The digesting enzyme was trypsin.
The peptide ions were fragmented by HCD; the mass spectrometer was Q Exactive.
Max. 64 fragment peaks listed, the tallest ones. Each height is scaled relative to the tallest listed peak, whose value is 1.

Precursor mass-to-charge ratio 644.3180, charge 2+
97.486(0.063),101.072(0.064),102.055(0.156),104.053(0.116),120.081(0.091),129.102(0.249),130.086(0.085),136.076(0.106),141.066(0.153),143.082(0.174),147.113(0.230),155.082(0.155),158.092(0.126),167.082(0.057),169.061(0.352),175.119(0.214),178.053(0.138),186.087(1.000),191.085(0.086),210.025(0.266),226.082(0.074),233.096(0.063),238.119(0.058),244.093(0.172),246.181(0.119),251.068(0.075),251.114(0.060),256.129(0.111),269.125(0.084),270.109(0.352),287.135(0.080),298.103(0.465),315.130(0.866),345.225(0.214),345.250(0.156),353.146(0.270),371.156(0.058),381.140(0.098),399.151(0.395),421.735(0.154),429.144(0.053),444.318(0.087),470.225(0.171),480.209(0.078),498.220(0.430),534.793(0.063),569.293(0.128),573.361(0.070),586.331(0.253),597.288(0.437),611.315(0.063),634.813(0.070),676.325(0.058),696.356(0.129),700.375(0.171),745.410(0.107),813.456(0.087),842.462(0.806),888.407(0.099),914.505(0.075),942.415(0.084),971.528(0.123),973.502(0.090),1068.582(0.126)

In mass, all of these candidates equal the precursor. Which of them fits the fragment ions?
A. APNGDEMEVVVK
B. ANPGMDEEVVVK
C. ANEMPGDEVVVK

Answer: C (ANEMPGDEVVVK). Match counts for b and y ions: 5 for A, 6 for B and 11 for C.

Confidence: secure
Labelled peaks:
ion	m/z
imm. E	102.055
imm. M	104.053
y1-H2O+	129.102
y1-NH3+	130.086
y1+	147.113
PG internal	155.082
a2+	158.092
b2-NH3+	169.061
b2+	186.087
NE-H2O internal	226.082
NE internal	244.093
y2+	246.181
PGD internal	270.109
a3+	287.135
b3-NH3+	298.103
b3+	315.130
y3+	345.250
PGDE internal	399.151
y8++	421.735
b4-NH3+	429.144
y4+	444.318
PGDEV internal	498.220
y5+	573.361
PGDEVV internal	597.288
y7+	745.410
y8+	842.462
y9+	973.502